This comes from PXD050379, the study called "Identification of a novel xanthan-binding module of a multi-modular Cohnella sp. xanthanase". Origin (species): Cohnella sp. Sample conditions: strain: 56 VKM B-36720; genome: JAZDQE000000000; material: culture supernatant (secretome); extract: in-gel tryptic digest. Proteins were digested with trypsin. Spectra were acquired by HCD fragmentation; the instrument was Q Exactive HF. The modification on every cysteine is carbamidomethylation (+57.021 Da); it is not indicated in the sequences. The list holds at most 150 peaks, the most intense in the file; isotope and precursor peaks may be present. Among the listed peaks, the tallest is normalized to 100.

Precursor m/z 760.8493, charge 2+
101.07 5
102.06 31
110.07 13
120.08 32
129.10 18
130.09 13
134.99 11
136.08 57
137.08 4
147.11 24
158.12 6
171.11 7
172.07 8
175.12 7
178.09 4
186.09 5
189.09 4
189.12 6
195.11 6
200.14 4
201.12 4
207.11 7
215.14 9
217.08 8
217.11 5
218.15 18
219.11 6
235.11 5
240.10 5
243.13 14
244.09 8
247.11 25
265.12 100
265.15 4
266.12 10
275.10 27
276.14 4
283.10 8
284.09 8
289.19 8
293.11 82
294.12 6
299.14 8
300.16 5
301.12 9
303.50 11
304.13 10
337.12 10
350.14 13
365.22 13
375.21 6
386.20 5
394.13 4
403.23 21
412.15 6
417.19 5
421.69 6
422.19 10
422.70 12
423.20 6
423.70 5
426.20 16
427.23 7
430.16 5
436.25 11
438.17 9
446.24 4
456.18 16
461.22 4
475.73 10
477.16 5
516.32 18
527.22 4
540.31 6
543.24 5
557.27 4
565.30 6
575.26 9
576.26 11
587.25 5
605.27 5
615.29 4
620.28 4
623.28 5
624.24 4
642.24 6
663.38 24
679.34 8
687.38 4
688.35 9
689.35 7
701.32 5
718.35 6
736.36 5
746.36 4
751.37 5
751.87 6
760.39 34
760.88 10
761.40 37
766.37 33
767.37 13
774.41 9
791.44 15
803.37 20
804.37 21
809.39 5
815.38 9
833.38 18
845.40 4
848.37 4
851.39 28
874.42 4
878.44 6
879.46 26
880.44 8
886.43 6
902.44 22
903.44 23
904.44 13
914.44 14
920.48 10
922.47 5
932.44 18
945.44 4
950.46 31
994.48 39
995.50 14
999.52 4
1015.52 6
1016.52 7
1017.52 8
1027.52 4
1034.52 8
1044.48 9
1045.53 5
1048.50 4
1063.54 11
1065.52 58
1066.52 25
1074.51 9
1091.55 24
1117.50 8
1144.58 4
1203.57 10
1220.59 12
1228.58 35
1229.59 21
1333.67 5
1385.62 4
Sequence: [+42.0106]-SYYADLSNEAFAK [moderate]
Assignments: [(102.06, "a1"), (120.08, "imm F"), (129.10, "y1-H2O"), (130.09, "y1-NH3"), (136.08, "imm Y"), (137.08, "imm Y+i"), (147.11, "y1"), (200.14, "y2-H2O"), (201.12, "y2-NH3"), (207.11, "int(YA-CO)"), (218.15, "y2"), (219.11, "int(AF)"), (235.11, "int(YA)"), (244.09, "int(NE)"), (265.12, "a2"), (266.12, "a2+i"), (275.10, "b2-H2O"), (293.11, "b2"), (294.12, "b2+i"), (300.16, "int(ADL)"), (350.14, "int(YAD)"), (365.22, "y3"), (436.25, "y4"), (438.17, "b3-H2O"), (456.18, "b3"), (527.22, "b4"), (565.30, "y5"), (624.24, "b5-H2O"), (642.24, "b5"), (679.34, "y6"), (766.37, "y7"), (767.37, "y7+i"), (879.46, "y8"), (994.48, "y9"), (1048.50, "y10-NH3"), (1065.52, "y10"), (1066.52, "y10+i"), (1228.58, "y11"), (1229.59, "y11+i")]